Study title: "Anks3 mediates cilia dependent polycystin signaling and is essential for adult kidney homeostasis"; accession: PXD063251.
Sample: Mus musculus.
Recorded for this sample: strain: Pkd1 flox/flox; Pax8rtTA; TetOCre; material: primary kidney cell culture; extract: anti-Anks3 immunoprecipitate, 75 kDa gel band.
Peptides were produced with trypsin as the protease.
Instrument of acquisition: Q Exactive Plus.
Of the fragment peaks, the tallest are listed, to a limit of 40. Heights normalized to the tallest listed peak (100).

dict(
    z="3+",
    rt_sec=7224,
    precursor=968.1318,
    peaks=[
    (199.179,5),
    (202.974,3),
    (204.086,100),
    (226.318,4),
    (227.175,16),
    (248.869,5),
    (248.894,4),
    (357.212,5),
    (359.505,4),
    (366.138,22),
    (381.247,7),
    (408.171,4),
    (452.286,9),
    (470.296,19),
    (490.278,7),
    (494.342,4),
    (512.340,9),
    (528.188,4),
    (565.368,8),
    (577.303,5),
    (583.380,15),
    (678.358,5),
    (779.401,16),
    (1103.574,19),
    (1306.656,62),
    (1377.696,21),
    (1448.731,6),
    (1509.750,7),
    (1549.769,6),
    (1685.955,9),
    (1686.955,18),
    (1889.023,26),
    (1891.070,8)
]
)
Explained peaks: y4 490.278; y5 577.303; y6 678.358; y7 779.401; y10 1103.574; b2 227.175; b5 512.340; b6 583.380; b5-18 494.342; b6-18 565.368; a2 199.179; ox HexNAc 204.086; ox HexHexNAc 366.138; ox Hex2HexNAc 528.188; Y0 1685.955; Y1 1889.023; internal LTAA 357.212; Y0+i 1686.955
Peptide candidates:
1) LLLTAAPN[Glycan:HexNAc2Hex5]LTTSPAFR | 90%
Formula: C123H204N22O57
Backbone bonds with an ion: 7 of 15
From protein: Alpha-N-acetylglucosaminidase (Naglu, O88325)
Residues: 540-555
Order not fixed by the main ion series: L3-A5, P7-L9, P13-R16